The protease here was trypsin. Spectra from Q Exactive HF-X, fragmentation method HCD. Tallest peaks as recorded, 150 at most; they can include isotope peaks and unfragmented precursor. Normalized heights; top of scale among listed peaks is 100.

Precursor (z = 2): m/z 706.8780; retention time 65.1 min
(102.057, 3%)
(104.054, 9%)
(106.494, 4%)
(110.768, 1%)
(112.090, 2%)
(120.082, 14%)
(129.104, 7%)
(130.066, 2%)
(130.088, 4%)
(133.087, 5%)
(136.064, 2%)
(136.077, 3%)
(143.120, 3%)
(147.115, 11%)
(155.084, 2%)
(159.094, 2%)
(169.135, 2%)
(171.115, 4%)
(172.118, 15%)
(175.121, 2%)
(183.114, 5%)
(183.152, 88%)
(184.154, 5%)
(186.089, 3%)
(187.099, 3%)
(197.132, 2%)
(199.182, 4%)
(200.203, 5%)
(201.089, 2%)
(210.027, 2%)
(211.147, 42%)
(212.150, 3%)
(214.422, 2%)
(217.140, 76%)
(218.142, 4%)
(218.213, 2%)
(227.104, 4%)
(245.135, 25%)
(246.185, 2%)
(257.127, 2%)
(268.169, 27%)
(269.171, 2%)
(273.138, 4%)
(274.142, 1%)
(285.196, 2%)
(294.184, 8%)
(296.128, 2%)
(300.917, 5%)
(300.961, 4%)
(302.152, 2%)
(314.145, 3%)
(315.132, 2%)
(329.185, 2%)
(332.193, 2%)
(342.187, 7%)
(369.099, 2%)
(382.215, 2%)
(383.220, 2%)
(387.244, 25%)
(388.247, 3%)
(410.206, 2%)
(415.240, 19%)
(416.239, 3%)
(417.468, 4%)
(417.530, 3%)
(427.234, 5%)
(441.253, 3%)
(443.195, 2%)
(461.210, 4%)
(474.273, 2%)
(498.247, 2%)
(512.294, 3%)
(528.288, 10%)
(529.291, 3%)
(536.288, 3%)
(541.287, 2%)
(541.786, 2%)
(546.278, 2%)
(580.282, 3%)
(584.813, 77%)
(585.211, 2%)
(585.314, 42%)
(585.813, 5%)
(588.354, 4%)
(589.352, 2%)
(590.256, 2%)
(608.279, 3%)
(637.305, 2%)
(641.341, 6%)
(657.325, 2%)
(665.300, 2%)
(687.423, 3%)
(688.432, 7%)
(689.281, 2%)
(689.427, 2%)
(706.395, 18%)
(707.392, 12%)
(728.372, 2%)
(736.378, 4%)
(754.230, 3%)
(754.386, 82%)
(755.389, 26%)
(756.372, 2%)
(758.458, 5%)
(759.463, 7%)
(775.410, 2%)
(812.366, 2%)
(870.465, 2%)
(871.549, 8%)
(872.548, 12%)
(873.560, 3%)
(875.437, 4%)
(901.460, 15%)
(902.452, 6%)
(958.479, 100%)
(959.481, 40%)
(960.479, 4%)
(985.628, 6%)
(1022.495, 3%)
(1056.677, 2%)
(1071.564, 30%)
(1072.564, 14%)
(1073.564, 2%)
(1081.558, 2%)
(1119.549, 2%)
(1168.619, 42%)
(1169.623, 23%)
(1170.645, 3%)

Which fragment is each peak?
147.115: y1
294.184: y2
441.253: y3
528.288: y4
657.325: y5
754.386: y6
901.460: y7
958.479: y8
1071.564: y9
536.288: y9++
1168.619: y10
584.813: y10++
245.135: b2
342.187: b3
512.294: b5
129.104: y1-H2O
130.088: y1-NH3
736.378: y6-H2O
217.140: a2
143.120: int(LG-CO)
171.115: int(LG)
183.152: int(LP-CO)
211.147: int(LP)
227.104: int(PE)
268.169: int(PLG)
302.152: int(GFP)
415.240: int(PLGF)
461.210: int(FPES)
608.279: int(PESFF)
641.341: int(PLGFPE)
102.057: immonium E
104.054: immonium M
120.082: immonium F
184.154: int(LP-CO) iso1
212.150: int(LP) iso1
218.142: a2 iso1
269.171: int(PLG) iso1
529.291: y4 iso1
585.314: y10++ iso1
585.813: y10++ iso2
755.389: y6 iso1
959.481: y8 iso1
960.479: y8 iso2
1072.564: y9 iso1
1073.564: y9 iso2
1169.623: y10 iso1

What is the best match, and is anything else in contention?
MLPLGFPESFFK 99%